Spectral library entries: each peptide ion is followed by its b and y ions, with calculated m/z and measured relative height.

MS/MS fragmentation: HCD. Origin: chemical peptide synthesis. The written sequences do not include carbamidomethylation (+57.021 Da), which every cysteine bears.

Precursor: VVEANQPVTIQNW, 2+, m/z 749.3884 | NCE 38
199.14: 99 b2
205.10: 100 y1
319.14: 54 y2
328.19: 51 b3
399.22: 23 b4
447.20: 10 y3
513.27: 21 b5
560.28: 1 y4
641.33: 40 b6
738.38: 5 b7
837.45: 5 b8
857.45: 4 y7
938.49: 3 b9

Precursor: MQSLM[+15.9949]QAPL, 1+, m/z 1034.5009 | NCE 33
229.15: 27 y2
260.11: 30 b2
300.19: 5 y3
347.14: 100 b3
460.22: 31 b4
575.29: 3 y5
607.26: 22 b5
735.32: 10 b6
806.35: 19 b7

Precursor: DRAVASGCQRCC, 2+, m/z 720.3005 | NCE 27
179.05: 2 y1
272.14: 3 b2
339.08: 3 y2
343.17: 1 b3
442.24: 3 b4
495.18: 1 y3
513.28: 2 b5
551.26: 6 b10(2+)
600.31: 1 b6
631.28: 6 b11(2+)
657.33: 1 b7
662.79: 100 y11(2+)
817.36: 1 b8
840.29: 2 y6
927.32: 3 y7
945.42: 1 b9
998.36: 4 y8
1097.43: 1 y9
1168.47: 4 y10

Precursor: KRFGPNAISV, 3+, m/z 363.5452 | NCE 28
118.09: 83 y1
205.12: 76 y2
285.20: 3 b2
293.68: 3 b5(2+)
350.70: 19 b6(2+)
386.22: 100 b7(2+)
442.76: 19 b8(2+)
486.27: 15 b9(2+)
489.29: 6 b4
586.35: 3 b5
657.36: 10 y7
700.39: 29 b6
771.43: 87 b7
884.51: 3 b8

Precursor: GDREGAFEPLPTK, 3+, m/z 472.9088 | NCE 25
147.11: 3 y1
173.06: 1 b2
173.11: 1 y3(2+)
248.16: 2 y2
258.11: 1 b5(2+)
278.18: 35 y5(2+)
293.63: 2 b6(2+)
329.16: 4 b3
342.70: 1 y6(2+)
345.21: 56 y3
367.17: 6 b7(2+)
416.23: 2 y7(2+)
431.69: 8 b8(2+)
458.20: 3 b4
458.30: 5 y4
480.21: 4 b9(2+)
515.22: 4 b5
536.76: 1 b10(2+)
555.35: 100 y5
585.28: 1 b11(2+)
586.26: 41 b6
622.84: 1 y11(2+)
680.35: 1 y12(2+)
684.39: 10 y6
733.33: 35 b7
831.46: 3 y7
862.37: 19 b8
1072.51: 1 b10

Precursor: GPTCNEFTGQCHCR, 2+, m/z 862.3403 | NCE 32
155.08: 18 b2
175.12: 18 y1
256.13: 14 b3
335.15: 27 y2
472.21: 26 y3
632.24: 38 y4
659.25: 5 b6
734.78: 17 y11(2+)
760.30: 16 y5
817.32: 89 y6
833.83: 12 y13(2+)
918.37: 92 y7
1065.44: 100 y8
1194.48: 59 y9
1308.52: 56 y10
1468.55: 24 y11
1569.60: 30 y12

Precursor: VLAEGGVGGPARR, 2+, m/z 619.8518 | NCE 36
175.12: 57 y1
213.16: 93 b2
284.20: 26 b3
307.18: 7 y6(2+)
385.23: 11 y8(2+)
413.74: 100 y9(2+)
478.26: 20 y10(2+)
513.78: 54 y11(2+)
570.32: 46 y12(2+)
613.35: 24 y6
826.46: 23 y9
955.51: 18 y10
1026.54: 29 y11
1064.58: 19 b12

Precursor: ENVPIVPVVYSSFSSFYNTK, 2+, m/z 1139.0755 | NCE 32
244.09: 100 b2
343.16: 56 b3
362.20: 15 y3
440.21: 16 b4
553.30: 53 b5
652.37: 45 b6
672.34: 7 y5
759.37: 15 y6
813.40: 20 y14(2+)
846.40: 20 y7
862.93: 7 y15(2+)
968.00: 4 y17(2+)
993.47: 7 y8
1080.50: 21 y9
1167.53: 30 y10
1330.59: 31 y11
1429.66: 19 y12
1625.78: 83 y14

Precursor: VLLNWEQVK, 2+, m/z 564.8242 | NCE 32
147.11: 14 y1
213.16: 99 b2
246.18: 9 y2
252.14: 1 y4(2+)
326.24: 6 b3
345.18: 1 y5(2+)
374.24: 18 y3
402.21: 2 y6(2+)
440.29: 2 b4
458.75: 3 y7(2+)
503.28: 24 y4
626.37: 1 b5
689.36: 41 y5
755.41: 1 b6
803.40: 73 y6
883.47: 2 b7
916.49: 100 y7
1029.57: 15 y8